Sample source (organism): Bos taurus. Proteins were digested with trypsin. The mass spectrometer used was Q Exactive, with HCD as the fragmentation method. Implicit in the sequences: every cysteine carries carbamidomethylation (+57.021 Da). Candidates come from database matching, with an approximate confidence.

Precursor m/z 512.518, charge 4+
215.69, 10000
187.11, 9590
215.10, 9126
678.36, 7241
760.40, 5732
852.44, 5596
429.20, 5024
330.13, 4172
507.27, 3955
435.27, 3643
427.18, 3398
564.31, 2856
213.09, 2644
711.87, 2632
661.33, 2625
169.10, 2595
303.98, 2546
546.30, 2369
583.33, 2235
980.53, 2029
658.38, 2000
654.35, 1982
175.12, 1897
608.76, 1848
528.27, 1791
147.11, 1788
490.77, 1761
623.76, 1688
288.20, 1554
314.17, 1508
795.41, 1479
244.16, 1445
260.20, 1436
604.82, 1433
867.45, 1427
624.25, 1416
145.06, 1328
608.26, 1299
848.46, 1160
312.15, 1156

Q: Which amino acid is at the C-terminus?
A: That is lysine (K).

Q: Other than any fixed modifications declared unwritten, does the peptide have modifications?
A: Modifications to report: none.

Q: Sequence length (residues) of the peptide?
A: The peptide has 18 residues.

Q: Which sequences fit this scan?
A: VDVDVPDVDIKGPDWHLK (confidence 0.99)

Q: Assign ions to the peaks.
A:
  187.11 a2
  215.10 b2
  760.40 y13++
  852.44 y7
  429.20 b4
  330.13 internal-DVD
  507.27 y13+++
  427.18 internal-DVPD
  213.09 internal-PD
  711.87 y12++
  583.33 y4
  980.53 y8
  654.35 y11++
  528.27 b5
  147.11 y1
  490.77 y8++
  314.17 b3
  795.41 y6
  260.20 y2
  604.82 y10++
  867.45 y15++
  312.15 internal-DVP

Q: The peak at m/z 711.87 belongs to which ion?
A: m/z 711.87 is y12++: the last 12 residues (DVDIKGPDWHLK), charge 2+.

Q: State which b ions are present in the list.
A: b2, b3, b4 and b5.

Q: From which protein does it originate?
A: AHNAK nucleoprotein (AHNAK, A0A3Q1NE82), residues 1952 to 1969.

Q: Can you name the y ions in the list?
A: y1, y2, y4, y6, y7, y8, y10, y11, y12, y13 and y15.